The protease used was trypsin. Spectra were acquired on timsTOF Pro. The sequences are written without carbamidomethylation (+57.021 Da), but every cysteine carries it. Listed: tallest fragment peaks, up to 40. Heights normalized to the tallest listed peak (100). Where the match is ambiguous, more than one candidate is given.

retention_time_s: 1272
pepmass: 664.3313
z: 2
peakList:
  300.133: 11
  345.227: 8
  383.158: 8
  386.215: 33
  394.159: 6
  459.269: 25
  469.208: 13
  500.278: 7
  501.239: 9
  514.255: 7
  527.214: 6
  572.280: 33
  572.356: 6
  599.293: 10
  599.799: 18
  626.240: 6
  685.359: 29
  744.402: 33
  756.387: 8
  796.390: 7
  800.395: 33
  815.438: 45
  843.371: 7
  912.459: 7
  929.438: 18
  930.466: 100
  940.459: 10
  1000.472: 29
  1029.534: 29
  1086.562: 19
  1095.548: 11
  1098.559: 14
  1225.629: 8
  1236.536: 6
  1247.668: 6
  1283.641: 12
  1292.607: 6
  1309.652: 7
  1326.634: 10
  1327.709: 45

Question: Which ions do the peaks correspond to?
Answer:
386.215 → y3
501.239 → y4
572.280 → y5
685.359 → y6
756.387 → b7
800.395 → y7
929.438 → y8
1000.472 → y9
1095.548 → y10-H2O

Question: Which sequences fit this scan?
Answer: VDLAEDLADPNR
Confidence in the match: secure, 99%